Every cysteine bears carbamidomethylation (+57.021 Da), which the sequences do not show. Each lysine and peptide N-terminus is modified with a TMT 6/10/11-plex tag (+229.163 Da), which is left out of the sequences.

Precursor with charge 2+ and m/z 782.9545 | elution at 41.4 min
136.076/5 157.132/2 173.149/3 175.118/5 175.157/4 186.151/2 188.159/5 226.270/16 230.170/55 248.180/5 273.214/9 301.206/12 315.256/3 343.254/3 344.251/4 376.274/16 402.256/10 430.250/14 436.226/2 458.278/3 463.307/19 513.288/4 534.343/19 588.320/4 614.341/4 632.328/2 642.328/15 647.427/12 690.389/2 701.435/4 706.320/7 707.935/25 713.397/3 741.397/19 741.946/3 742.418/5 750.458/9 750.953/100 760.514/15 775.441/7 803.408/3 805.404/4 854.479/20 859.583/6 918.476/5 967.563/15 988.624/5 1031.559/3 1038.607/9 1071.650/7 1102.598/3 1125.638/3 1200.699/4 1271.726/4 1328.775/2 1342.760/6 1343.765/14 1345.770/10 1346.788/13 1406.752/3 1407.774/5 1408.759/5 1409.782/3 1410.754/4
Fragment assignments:
376.274 y1 +K
463.307 y2 +S
534.343 y3 +A
647.427 y4 +L
760.514 y5 +L
859.583 y6 +V
988.624 y7 +E
301.206 b1 +A
430.250 b2 +E
706.320 b4 +M[+15.9949]E
805.404 b5 +V
918.476 b6 +L
1031.559 b7 +L
1102.598 b8 +A
1200.699 y9-CH4SO
513.288 b3-CH4SO
642.328 b4-CH4SO
741.397 b5-CH4SO
854.479 b6-CH4SO
967.563 b7-CH4SO
1038.607 b8-CH4SO
1125.638 b9-CH4SO
273.214 a1
402.256 a2
750.953 prec-CH4SO(2+)
230.170 whole tag
Proposed peptides: {"AEM[+15.9949]EVLLASK": "99%"}
Calculated monoisotopic mass: 1563.8948 Da
Mass error: -0.2 ppm
Backbone bonds with an ion: 9 of 9
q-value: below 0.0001
Protein: Plectin (PLEC, Q15149)
Observed mass: 1563.894 Da

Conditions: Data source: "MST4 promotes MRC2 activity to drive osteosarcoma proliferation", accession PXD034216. Species of origin: Homo sapiens. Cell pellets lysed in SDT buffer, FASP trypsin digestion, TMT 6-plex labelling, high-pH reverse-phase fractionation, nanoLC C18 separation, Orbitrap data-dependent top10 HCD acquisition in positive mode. Recorded for this sample: strain: SaOS-2; material: osteosarcoma cells; tmt mix: MST4 overexpression and empty vector control, three replicates each. Protease for the digest: trypsin. The fragmentation method was HCD, and the measurements were made on Orbitrap Fusion.